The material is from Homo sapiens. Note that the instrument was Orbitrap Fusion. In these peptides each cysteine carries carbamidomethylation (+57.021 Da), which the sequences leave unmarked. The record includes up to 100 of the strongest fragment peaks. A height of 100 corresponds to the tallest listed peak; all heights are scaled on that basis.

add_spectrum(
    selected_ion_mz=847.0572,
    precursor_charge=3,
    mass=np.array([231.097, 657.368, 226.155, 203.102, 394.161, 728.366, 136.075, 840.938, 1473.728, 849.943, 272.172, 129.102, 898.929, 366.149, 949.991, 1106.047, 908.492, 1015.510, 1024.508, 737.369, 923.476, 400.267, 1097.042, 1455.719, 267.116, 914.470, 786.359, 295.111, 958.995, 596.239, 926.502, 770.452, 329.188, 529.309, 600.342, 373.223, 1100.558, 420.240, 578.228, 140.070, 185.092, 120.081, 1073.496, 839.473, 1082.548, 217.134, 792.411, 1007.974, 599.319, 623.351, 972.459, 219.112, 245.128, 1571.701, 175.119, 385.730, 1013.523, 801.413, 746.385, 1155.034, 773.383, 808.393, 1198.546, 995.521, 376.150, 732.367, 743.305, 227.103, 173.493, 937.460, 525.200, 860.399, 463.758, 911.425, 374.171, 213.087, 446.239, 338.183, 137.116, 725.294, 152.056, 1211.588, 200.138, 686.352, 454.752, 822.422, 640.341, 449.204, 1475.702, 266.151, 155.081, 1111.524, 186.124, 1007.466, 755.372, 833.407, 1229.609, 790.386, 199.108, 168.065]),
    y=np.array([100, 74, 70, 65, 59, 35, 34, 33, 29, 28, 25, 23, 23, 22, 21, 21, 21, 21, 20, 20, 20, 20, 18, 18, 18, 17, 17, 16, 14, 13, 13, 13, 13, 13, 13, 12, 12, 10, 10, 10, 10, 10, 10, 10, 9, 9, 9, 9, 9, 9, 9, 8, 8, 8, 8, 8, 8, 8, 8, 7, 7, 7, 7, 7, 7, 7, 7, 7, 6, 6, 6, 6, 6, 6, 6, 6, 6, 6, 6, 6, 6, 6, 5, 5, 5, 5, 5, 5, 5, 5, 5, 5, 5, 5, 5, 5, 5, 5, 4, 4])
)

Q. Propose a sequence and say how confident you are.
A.
1. TEYMAFPKPFESSSS[+79.9663]IGAEKPR | 98%

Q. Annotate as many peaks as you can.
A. 175.119 (y1+ +R); 272.172 (y2+ +P); 400.267 (y3+ +K); 529.309 (y4+ +E); 600.342 (y5+ +A); 657.368 (y6+ +G); 329.188 (y6++); 770.452 (y7+ +I); 385.730 (y7++); 937.460 (y8+ +S[+79.9663]); 1111.524 (y10+ +SS); 1198.546 (y11+ +S); 1571.701 (y14+ +PFE); 786.359 (y14++); 898.929 (y16++ +PK); 972.459 (y17++ +F); 1007.974 (y18++ +A); 1073.496 (y19++ +M); 1155.034 (y20++ +Y); 231.097 (b2+ +TE); 394.161 (b3+ +Y); 525.200 (b4+ +M); 596.239 (b5+ +A); 743.305 (b6+ +F); 640.341 (y6-NH3+); 839.473 (y8-H3PO4+); 420.240 (y8-H3PO4++); 926.502 (y9-H3PO4+); 1007.466 (y9-NH3+); 463.758 (y9-H3PO4++); 1100.558 (y11-H3PO4+); 1229.609 (y12-H3PO4+); 1473.728 (y14-H3PO4+); 737.369 (y14-H3PO4++); 801.413 (y15-H3PO4++); 849.943 (y16-H3PO4++); 923.476 (y17-H3PO4++); 958.995 (y18-H3PO4++); 1106.047 (y20-H3PO4++); 213.087 (b2-H2O+); 376.150 (b3-H2O+); 578.228 (b5-H2O+); 725.294 (b6-H2O+); 203.102 (a2+); 217.134 (FP-CO internal); 219.112 (AF internal); 226.155 (PK internal); 245.128 (FP internal); 267.116 (YM-CO internal); 295.111 (YM internal); 366.149 (YMA internal); 373.223 (FPK internal); 374.171 (PFE internal); 599.319 (PKPFE internal); 686.352 (PKPFES internal); 120.081 (imm. F); 136.075 (imm. Y)

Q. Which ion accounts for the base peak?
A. At m/z 231.097 the ion is b2+, which denotes the first 2 residues (TE), charge 1+.